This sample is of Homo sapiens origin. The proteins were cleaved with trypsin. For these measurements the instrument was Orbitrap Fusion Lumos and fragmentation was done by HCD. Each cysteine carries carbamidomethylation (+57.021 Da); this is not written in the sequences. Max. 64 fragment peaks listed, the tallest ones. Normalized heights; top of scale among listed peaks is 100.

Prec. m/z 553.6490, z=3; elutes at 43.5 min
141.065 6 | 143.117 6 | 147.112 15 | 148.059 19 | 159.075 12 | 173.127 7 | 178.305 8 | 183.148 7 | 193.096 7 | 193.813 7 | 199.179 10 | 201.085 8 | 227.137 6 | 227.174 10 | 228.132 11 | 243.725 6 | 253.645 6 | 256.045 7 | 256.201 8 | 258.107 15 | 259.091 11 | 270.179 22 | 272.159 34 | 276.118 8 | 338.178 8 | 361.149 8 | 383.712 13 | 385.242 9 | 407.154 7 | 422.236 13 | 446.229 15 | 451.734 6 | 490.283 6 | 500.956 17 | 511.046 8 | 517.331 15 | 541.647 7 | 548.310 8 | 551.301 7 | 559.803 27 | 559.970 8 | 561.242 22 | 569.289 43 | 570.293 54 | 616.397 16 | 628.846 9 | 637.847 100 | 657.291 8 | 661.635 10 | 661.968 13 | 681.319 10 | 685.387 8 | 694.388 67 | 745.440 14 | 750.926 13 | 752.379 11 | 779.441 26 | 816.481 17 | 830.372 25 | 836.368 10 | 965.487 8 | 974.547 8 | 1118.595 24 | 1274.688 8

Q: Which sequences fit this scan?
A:
* TGLIK(+27.99)GSGTAEVELKK (confidence 90%)

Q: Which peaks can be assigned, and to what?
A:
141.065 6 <b2-H2O> | 143.117 6 <?> | 147.112 15 <y1> | 148.059 19 <?> | 159.075 12 <b2> | 173.127 7 <?> | 178.305 8 <?> | 183.148 7 <?> | 193.096 7 <?> | 193.813 7 <?> | 199.179 10 <LI-CO internal> | 201.085 8 <AE internal> | 227.137 6 <?> | 227.174 10 <LI internal> | 228.132 11 <?> | 243.725 6 <?> | 253.645 6 <?> | 256.045 7 <?> | 256.201 8 <?> | 258.107 15 <?> | 259.091 11 <?> | 270.179 22 <IK(+27.99) internal> | 272.159 34 <b3> | 276.118 8 <?> | 338.178 8 <?> | 361.149 8 <?> | 383.712 13 <?> | 385.242 9 <b4> | 407.154 7 <?> | 422.236 13 <?> | 446.229 15 <?> | 451.734 6 <?> | 490.283 6 <?> | 500.956 17 <y14+++> | 511.046 8 <?> | 517.331 15 <y4> | 541.647 7 <?> | 548.310 8 <?> | 551.301 7 <?> | 559.803 27 <y11++> | 559.970 8 <?> | 561.242 22 <?> | 569.289 43 <?> | 570.293 54 <?> | 616.397 16 <y5> | 628.846 9 <y12-H2O++> | 637.847 100 <y12++> | 657.291 8 <?> | 661.635 10 <?> | 661.968 13 <?> | 681.319 10 <?> | 685.387 8 <b7> | 694.388 67 <y13++> | 745.440 14 <y6> | 750.926 13 <y14++> | 752.379 11 <?> | 779.441 26 <y15++> | 816.481 17 <y7> | 830.372 25 <?> | 836.368 10 <?> | 965.487 8 <?> | 974.547 8 <y9> | 1118.595 24 <y11> | 1274.688 8 <y12>